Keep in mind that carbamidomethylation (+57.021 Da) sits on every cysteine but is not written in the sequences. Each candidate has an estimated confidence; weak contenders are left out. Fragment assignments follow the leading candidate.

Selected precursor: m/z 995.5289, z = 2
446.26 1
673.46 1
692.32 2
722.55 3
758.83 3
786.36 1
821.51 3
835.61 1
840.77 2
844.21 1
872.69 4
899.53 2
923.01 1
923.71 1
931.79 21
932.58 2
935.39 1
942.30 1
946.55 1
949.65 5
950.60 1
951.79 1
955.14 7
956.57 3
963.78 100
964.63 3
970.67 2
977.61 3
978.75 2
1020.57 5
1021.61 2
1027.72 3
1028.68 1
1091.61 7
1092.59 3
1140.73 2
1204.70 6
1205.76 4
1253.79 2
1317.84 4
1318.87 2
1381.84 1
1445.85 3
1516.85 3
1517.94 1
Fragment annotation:
821.51: y6
949.65: y7 +Q
1020.57: y8 +A
1091.61: y9 +A
1204.70: y10 +I
1317.84: y11 +I
1445.85: y12 +Q
1516.85: y13 +A
872.69: y16 2+ +GGI
899.53: b9
950.60: y7 isotope
1021.61: y8 isotope
1092.59: y9 isotope
1205.76: y10 isotope
1318.87: y11 isotope
1517.94: y13 isotope
Peptide candidates:
  M(ox)VGGIAQIIAAQEEM(ox)LRK 99%
PTMs: oxidation on M1 and oxidation on M15; Molecular formula: C84H148N24O27S2; Monoisotopic mass: 1989.0387 Da; Error: +2.3 ppm; Explained intensity: 24%; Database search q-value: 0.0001; Precursor neutral mass: 1989.043 Da

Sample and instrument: Species of origin: Homo sapiens. Experimental condition: material: carotid atherosclerotic plaque tissue; clinical group: carotid atherosclerosis; method: SDS-PAGE in-gel tryptic digest, label-free LC-MS/MS; fraction: gel band 1. The proteins were cleaved with trypsin. MS2 fragmentation method: CID. Low-resolution MS/MS; allow 0.5 m/z on fragment masses.